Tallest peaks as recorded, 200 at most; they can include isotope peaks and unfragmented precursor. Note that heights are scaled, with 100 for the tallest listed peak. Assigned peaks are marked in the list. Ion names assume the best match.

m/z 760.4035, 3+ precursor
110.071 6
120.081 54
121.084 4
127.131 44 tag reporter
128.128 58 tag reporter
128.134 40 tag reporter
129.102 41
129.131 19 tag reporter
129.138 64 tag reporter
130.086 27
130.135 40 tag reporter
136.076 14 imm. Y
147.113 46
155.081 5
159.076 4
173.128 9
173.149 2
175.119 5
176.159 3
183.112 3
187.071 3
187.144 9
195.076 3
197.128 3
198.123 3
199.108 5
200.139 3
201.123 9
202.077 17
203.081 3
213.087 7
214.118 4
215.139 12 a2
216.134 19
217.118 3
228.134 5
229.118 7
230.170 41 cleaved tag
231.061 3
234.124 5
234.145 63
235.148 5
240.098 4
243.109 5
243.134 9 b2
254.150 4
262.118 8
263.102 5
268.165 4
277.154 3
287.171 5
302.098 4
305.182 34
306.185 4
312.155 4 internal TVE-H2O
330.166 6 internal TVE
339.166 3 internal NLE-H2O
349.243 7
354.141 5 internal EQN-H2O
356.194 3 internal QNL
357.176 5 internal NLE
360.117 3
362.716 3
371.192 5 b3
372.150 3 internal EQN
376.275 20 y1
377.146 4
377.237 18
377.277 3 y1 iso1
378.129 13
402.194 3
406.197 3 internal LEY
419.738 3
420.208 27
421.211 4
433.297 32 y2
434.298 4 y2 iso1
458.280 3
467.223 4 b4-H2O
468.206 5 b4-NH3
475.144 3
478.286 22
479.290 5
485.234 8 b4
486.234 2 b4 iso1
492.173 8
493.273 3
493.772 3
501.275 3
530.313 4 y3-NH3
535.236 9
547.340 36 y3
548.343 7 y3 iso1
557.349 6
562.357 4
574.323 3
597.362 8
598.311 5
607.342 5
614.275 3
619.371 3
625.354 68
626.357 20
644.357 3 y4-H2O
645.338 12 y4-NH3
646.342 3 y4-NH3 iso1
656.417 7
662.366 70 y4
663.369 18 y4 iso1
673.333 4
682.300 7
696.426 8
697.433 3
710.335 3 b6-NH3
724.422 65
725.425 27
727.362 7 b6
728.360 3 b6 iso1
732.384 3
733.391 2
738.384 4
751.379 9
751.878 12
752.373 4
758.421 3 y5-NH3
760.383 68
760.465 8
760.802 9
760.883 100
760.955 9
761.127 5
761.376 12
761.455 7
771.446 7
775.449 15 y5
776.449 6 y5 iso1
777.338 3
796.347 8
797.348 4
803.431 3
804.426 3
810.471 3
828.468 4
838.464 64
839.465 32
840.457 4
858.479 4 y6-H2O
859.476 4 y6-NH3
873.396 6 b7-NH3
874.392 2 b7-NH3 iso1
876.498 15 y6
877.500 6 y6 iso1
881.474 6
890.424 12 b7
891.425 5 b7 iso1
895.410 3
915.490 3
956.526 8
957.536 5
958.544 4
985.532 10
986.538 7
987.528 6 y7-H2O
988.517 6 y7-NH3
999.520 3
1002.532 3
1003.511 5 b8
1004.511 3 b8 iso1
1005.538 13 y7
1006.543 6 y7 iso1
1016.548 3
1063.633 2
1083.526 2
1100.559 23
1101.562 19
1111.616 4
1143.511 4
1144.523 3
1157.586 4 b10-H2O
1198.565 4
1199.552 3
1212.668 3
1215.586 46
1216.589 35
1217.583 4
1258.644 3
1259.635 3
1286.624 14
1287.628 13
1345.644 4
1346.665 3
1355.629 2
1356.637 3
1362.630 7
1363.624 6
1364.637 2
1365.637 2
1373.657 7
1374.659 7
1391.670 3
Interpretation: IEQNLEYLATVETIDNGK(+229.16)
Confidence in the match: 50%
Competing matches: IEQNLEYIATVETIDNGK(+229.16) 50%

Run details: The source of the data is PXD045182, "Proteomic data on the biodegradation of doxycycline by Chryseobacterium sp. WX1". The sample was prepared from Chryseobacterium sp. P567. Protease used: trypsin. For these measurements the instrument was Orbitrap Exploris 480 and fragmentation was done by HCD.